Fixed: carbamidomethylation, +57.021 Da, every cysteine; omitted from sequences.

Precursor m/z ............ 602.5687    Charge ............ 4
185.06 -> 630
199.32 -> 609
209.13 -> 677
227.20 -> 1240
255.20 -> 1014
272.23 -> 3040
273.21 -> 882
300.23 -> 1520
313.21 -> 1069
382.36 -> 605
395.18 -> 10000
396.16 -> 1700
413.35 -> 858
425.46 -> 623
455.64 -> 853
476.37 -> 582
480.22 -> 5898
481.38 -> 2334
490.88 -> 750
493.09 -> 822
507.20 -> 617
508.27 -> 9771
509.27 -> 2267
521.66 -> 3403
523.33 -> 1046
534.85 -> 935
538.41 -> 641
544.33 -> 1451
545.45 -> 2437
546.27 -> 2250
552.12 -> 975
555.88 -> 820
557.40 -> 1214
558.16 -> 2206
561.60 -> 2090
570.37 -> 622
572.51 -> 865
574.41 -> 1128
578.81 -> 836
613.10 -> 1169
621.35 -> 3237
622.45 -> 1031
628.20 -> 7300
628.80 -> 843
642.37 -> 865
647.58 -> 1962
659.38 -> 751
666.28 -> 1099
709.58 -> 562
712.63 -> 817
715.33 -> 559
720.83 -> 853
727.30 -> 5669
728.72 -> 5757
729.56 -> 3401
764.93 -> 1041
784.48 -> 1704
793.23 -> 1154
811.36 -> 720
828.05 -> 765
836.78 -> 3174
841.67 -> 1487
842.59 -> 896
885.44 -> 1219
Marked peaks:
y5 544.33
y6 +D 659.38
y9++ +IIR 521.66
y10++ +D 578.81
y11++ +H 647.58
y12++ +Y 728.72
y13++ +Q 793.23
y14++ +S 836.78
y15++ +P 885.44
y16+++ +L 628.20
b2 +EP 227.20
b3 +W 413.35
y6-NH3 642.37
b2-H2O 209.13
b3-H2O 395.18
b4-H2O 508.27
b5-H2O 621.35
b3-H2O 13C 396.16
b4-H2O 13C 509.27
b5-H2O 13C 622.45
Candidates:
1) EPWLLPSQYHDIIRDALGQR, 99%
Modifications: none; Elemental formula: C109H167N31O31; Matched intensity: 49%; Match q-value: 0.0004; Precursor neutral mass: 2406.246 Da

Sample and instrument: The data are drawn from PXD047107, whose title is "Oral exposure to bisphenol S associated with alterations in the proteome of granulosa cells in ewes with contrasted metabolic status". Species sampled: Ovis aries. The sample: strain: Ile-de-France; material: granulosa cells from preovulatory follicles; fraction: gel band 1. The proteins had been digested by trypsin. Note that the instrument was LTQ Orbitrap Velos. Fragment tolerance: 0.5 m/z.